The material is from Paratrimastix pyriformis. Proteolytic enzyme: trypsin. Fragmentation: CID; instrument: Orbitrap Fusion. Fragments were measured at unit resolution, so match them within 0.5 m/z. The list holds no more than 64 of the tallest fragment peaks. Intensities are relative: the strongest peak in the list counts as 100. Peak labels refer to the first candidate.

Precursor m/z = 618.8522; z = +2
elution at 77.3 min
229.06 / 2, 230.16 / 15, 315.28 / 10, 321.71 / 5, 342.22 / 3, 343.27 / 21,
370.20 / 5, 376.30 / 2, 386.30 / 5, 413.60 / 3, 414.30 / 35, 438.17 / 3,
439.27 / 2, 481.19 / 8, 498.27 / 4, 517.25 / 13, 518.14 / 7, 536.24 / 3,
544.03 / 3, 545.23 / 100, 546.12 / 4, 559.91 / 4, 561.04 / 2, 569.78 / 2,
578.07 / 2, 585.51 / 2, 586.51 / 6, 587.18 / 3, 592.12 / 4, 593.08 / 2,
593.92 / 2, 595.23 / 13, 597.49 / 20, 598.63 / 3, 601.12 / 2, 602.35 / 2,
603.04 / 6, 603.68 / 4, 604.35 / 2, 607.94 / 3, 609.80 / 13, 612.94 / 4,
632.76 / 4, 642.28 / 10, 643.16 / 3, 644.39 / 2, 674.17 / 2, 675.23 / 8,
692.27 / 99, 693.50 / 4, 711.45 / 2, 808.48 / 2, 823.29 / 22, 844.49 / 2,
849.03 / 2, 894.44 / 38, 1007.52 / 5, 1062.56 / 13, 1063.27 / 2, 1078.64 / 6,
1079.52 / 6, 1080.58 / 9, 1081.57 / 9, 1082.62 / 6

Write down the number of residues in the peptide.
Length: 9 residues.

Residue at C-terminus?
Arginine, written R.

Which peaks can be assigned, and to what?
{"498.27": "y(4)", "595.23": "y(5) +P", "692.27": "y(6) +P", "823.29": "y(7) +M", "894.44": "y(8) +A", "343.27": "b(1) +(tmt)-L", "414.30": "b(2) +A", "545.23": "b(3) +M", "642.28": "b(4) +P", "1062.56": "b(8)", "481.19": "y(4)-NH3", "675.23": "y(6)-NH3", "315.28": "a(1)", "386.30": "a(2)", "517.25": "a(3)", "808.48": "a(6)", "609.80": "prec-H2O(2+)", "546.12": "b(3) isotope", "643.16": "b(4) isotope"}

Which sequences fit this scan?
(tmt)-LAMPPPPER - 99%